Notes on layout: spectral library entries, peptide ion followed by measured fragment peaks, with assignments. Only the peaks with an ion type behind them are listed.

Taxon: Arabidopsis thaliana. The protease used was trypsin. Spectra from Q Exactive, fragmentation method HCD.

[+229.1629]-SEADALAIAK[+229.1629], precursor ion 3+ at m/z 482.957
157.133/12% "AL-CO internal", 185.128/5% "AL internal",
230.170/12% "intact tag", 317.200/2% "b1",
376.275/36% "y1", 446.241/5% "b2",
447.312/89% "y2", 517.281/6% "b3",
560.397/33% "y3", 614.299/1% "b4-H2O",
631.432/21% "y4", 632.310/75% "b4",
675.351/6% "a5", 685.338/1% "b5-H2O",
703.346/100% "b5", 788.433/5% "a6",
816.430/33% "b6", 859.470/2% "a7",
887.467/25% "b7"
Confidence: firm, 99%

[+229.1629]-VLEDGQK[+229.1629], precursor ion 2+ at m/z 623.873
230.170/100% "intact tag", 301.243/37% "a1",
329.238/59% "b1", 376.275/28% "y1",
442.322/23% "b2", 504.331/7% "y2",
543.368/5% "a3", 561.355/96% "y3",
571.365/24% "b3", 614.868/12% "precursor-H2O++",
615.366/16% "precursor-NH3++", 676.382/33% "y4",
686.392/77% "b4", 743.414/8% "b5",
787.419/4% "y5-H2O", 805.425/31% "y5",
843.482/6% "a6", 871.474/15% "b6",
918.509/69% "y6"
Confidence: firm, 99%